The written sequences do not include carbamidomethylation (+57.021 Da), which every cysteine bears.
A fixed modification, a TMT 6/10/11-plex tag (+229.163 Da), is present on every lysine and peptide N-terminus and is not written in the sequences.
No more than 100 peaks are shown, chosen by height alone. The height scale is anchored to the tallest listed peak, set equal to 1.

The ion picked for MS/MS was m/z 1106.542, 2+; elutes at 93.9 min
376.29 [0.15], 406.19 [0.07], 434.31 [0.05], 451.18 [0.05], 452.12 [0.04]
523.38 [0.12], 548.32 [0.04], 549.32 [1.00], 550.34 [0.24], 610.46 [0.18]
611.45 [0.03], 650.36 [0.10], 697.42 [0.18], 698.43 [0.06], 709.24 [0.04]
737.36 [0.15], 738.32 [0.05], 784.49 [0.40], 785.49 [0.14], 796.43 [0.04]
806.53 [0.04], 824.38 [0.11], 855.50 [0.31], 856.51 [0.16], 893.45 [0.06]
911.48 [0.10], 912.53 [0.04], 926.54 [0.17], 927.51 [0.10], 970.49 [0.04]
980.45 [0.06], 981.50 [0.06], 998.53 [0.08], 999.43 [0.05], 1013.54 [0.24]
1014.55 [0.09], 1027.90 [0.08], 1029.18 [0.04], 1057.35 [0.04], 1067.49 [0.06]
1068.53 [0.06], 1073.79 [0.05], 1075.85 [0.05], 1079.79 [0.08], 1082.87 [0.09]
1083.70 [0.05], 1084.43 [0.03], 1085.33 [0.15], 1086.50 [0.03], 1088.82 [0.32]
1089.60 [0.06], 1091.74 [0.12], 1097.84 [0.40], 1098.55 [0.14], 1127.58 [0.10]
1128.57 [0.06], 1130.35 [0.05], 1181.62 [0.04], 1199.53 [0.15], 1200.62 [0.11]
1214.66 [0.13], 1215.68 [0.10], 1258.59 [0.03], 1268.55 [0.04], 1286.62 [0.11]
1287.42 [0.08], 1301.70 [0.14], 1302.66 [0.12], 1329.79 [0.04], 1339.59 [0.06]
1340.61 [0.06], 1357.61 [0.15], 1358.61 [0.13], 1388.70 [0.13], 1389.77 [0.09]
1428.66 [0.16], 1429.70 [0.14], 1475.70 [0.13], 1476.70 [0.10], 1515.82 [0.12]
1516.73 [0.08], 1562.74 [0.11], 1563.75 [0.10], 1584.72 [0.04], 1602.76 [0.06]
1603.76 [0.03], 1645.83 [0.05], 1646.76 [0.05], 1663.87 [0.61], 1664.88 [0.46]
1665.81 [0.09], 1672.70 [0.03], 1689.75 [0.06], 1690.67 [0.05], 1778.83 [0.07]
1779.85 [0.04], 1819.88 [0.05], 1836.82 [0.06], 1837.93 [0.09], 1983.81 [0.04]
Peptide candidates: {"GFDTSSSSSNSAASSSFK": "confident"}
Modified residues: only the fixed ones
Explained intensity: 83%
Bond coverage: 16 of 17
From protein: Nuclear pore complex protein Nup153 (NUP153, P49790)
Position in protein: 887-904
Taxon: Homo sapiens
Observed mass: 2211.069 Da
Order not fixed by the main ion series: G1-F2
Matched peaks:
m/z 376.29: y1
m/z 406.19: a2
m/z 434.31: b2
m/z 523.38: y2
m/z 549.32: b3
m/z 550.34: b3 isotope
m/z 610.46: y3
m/z 611.45: y3 isotope
m/z 650.36: b4
m/z 697.42: y4
m/z 698.43: y4 isotope
m/z 737.36: b5
m/z 738.32: b5 isotope
m/z 784.49: y5
m/z 785.49: y5 isotope
m/z 796.43: a6
m/z 806.53: b6-H2O
m/z 824.38: b6
m/z 855.50: y6
m/z 856.51: y6 isotope
m/z 893.45: b7-H2O
m/z 911.48: b7
m/z 912.53: b7 isotope
m/z 926.54: y7
m/z 927.51: y7 isotope
m/z 970.49: a8
m/z 980.45: b8-H2O
m/z 998.53: b8
m/z 999.43: b8 isotope
m/z 1013.54: y8
m/z 1014.55: y8 isotope
m/z 1067.49: b9-H2O
m/z 1068.53: b9-NH3
m/z 1097.84: precursor-H2O^2
m/z 1127.58: y9
m/z 1128.57: y9 isotope
m/z 1181.62: b10-H2O
m/z 1199.53: b10
m/z 1200.62: b10 isotope
m/z 1214.66: y10
m/z 1215.68: y10 isotope
m/z 1258.59: a11
m/z 1268.55: b11-H2O
m/z 1286.62: b11
m/z 1301.70: y11
m/z 1302.66: y11 isotope
m/z 1339.59: b12-H2O
m/z 1340.61: b12-NH3
m/z 1357.61: b12
m/z 1358.61: b12 isotope
m/z 1388.70: y12
m/z 1389.77: y12 isotope
m/z 1428.66: b13
m/z 1429.70: b13 isotope
m/z 1475.70: y13
m/z 1476.70: y13 isotope
m/z 1515.82: b14
m/z 1516.73: b14 isotope
m/z 1562.74: y14
m/z 1563.75: y14 isotope
m/z 1584.72: b15-H2O
m/z 1602.76: b15
m/z 1603.76: b15 isotope
m/z 1645.83: y15-H2O
m/z 1663.87: y15
m/z 1664.88: y15 isotope
m/z 1672.70: b16-NH3
m/z 1689.75: b16
m/z 1690.67: b16 isotope
m/z 1778.83: y16
m/z 1779.85: y16 isotope
m/z 1819.88: b17-NH3
m/z 1836.82: b17

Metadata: The sample under study is from Homo sapiens. Peptides were generated by digestion with trypsin. Precursors were fragmented using CID; instrument: Orbitrap Fusion. MS2 resolution: low (0.5 m/z tolerance).